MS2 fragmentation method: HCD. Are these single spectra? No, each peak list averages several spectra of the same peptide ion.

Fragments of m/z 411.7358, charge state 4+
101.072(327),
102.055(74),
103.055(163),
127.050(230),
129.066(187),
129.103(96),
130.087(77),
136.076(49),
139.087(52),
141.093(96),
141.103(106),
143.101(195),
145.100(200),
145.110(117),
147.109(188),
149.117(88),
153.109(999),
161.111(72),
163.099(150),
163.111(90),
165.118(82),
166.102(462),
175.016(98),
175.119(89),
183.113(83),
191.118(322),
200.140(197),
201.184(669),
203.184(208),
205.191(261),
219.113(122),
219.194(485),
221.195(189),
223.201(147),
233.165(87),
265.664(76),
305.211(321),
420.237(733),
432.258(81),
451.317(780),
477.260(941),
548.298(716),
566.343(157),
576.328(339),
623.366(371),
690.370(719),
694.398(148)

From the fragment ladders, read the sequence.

The precursor's neutral mass is 1642.914 Da, given m/z 411.7358 and charge 4+.

Start at 19.018 (water plus a proton) and follow the y series from the C-terminus:
y1 451.317: +432.299 = K(+304.21)
y2 566.343: +115.026 = D
y3 623.366: +57.023 = G
y4 694.398: +71.032 = A
Gap from the last y ion to MH+: 949.52 = an unassigned stretch

From the N-terminus, the b series, with one proton (1.007) as its origin:
b1 420.237: +419.230 = tentatively D, after taking off the terminal +304.21
b2 477.260: +57.023 = G
b3 576.328: +99.068 = V
b4 690.370: +114.042 = N

From b 690.370, y 694.398 and the neutral mass: 260.16 = perhaps F + L/I (order unknown)

That gives {419.230}GVN{260.16}AGDK[iTRAQ8plex]; these steps do not settle the rest.

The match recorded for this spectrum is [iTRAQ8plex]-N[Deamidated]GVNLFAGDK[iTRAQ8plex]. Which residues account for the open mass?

419.230: [iTRAQ8plex]-N[Deamidated], 419.232 by calculation
260.16: LF, 260.152 by calculation
The whole peptide comes to 1642.914 Da, against 1642.914 measured.

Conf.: secure, 99%
Fragment matches: [(305.211, "intact tag"), (420.237, "b1"), (451.317, "y1"), (477.260, "b2"), (566.343, "y2"), (576.328, "b3"), (623.366, "y3"), (690.370, "b4"), (694.398, "y4")]